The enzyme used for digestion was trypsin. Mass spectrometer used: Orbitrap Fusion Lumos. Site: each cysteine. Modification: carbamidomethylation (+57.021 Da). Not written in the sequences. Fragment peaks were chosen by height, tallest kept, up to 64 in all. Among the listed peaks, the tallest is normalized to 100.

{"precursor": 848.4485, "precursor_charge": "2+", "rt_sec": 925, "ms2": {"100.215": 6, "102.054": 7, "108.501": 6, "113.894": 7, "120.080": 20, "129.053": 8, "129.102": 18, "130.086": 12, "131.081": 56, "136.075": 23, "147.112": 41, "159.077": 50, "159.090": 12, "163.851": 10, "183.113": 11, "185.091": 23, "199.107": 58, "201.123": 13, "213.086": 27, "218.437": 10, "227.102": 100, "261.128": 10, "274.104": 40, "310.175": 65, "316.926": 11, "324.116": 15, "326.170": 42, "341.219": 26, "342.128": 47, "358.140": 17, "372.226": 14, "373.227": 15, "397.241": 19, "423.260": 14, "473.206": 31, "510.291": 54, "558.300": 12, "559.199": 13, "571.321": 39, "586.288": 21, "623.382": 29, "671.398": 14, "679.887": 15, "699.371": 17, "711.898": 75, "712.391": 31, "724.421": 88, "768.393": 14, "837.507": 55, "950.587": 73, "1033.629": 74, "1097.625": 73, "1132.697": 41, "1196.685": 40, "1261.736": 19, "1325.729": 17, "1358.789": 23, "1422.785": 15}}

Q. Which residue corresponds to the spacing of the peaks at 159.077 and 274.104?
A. The separation is 115.027, consistent with aspartate (D) at residue mass 115.027.

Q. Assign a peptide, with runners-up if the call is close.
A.
1. SADPEVM[+15.9949]LLTLSLYK | 99%

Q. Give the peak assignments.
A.
147.112 y1
310.175 y2
423.260 y3
510.291 y4
623.382 y5
724.421 y6
837.507 y7
950.587 y8
1097.625 y9
1196.685 y10
1325.729 y11
1422.785 y12
711.898 y12++
159.077 b2
274.104 b3
129.102 y1-H2O
130.086 y1-NH3
1033.629 y9-CH4SO
1132.697 y10-CH4SO
1261.736 y11-CH4SO
1358.789 y12-CH4SO
131.081 a2
183.113 LS-H2O internal
185.091 DP-CO internal
199.107 PE-CO internal
201.123 LS internal
213.086 DP internal
227.102 PE internal
261.128 M[+15.9949]L internal
324.116 DPE-H2O internal
326.170 PEV internal
342.128 DPE internal
473.206 PEVM[+15.9949] internal
586.288 PEVM[+15.9949]L internal
699.371 PEVM[+15.9949]LL internal
102.054 E immonium
136.075 Y immonium

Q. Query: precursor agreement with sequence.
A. The calculated m/z equals 848.4473; accordingly, the error equals +1.4 ppm.

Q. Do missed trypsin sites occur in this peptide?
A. The peptide contains none.